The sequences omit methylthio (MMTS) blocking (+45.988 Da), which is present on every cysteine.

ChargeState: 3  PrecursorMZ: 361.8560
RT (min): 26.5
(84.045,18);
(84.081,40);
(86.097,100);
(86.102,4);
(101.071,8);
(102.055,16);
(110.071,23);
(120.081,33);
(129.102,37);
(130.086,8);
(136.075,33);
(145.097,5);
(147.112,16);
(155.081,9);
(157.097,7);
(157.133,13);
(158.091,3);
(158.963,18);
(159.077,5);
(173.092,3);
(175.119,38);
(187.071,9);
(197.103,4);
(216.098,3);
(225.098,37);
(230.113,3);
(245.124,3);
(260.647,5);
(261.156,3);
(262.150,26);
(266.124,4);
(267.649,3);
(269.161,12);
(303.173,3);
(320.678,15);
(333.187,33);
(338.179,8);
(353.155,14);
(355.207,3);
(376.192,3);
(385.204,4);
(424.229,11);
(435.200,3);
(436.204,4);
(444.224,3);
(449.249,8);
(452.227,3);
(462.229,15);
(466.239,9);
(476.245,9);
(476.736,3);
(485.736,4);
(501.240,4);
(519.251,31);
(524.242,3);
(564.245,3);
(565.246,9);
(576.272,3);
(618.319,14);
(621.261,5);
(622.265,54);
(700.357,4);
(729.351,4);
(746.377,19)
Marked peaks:
mz,ion
86.097,imm L/I
175.119,y1
333.187,y3
519.251,y5
262.150,y2
110.071,imm H
746.377,y7
84.045,imm E-18
102.055,imm E
462.229,y4
353.155,internal SHQ
618.319,y6
466.239,b4
101.071,imm Q
338.179,b3
501.240,y5-18
485.736,y9^2
729.351,y7-17
245.124,y2-17
376.192,b7^2
444.224,y4-18
452.227,internal SHQV
476.736,y9-18^2
158.091,y1-17
Assignment: LSHQVGEASR (confidence 99%)
Formula: C44H74N16O16
Calculated mass: 1082.5469 Da
Bond coverage: 8 of 9
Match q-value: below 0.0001
From protein: Acetyl-CoA carboxylase (ACC1, Q00955)
Protein's organism: Saccharomyces cerevisiae
Neutral mass: 1082.546 Da
Order taken from the database: S2-H3

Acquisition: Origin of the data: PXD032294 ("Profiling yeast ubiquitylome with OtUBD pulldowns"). The sample under study is from Saccharomyces cerevisiae. Sample conditions: material: whole cell lysate, affinity pulldown eluate; medium: YPD; time: mid-exponential phase. The proteins were cleaved with trypsin. Instrument used: Q Exactive.